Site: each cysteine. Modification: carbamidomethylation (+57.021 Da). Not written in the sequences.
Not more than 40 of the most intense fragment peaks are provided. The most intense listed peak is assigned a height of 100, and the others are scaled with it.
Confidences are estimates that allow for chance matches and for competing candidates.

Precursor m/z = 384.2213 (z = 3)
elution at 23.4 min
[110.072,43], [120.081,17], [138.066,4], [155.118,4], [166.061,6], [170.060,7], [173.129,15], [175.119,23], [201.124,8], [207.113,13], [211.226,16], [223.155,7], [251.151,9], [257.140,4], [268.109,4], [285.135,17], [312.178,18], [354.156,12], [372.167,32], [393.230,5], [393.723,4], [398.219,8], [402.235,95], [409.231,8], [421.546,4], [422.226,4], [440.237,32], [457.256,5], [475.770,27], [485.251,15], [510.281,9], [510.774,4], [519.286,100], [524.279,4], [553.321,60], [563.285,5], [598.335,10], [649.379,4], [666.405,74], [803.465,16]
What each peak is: 110.072 is immonium H, 120.081 is immonium F, 173.129 is a2, 175.119 is y1, 201.124 is b2, 223.155 is internal-HL-CO, 251.151 is internal-HL, 257.140 is internal-FH-CO, 285.135 is internal-FH, 312.178 is y2, 354.156 is internal-SFH-H2O, 372.167 is internal-SFH, 393.723 is y6-NH3^2, 398.219 is internal-FHL, 402.235 is y6^2, 422.226 is y3-H2O, 440.237 is y3, 457.256 is a4, 475.770 is y7^2, 485.251 is b4, 510.281 is y8-H2O^2, 510.774 is y8-NH3^2, 519.286 is y8^2, 553.321 is y4, 598.335 is b5, 649.379 is y5-NH3, 666.405 is y5, 803.465 is y6
Likeliest peptide: LSFHLIQHR (prob. 99%)
Modifications: none
Protein's organism: Homo sapiens
Order taken from the database: none

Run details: Sample organism: Homo sapiens. Sample details: strain: U2OS; material: cells; method: Q Exactive HF; fraction: F6. For digestion, trypsin was used. Spectra were acquired by HCD fragmentation.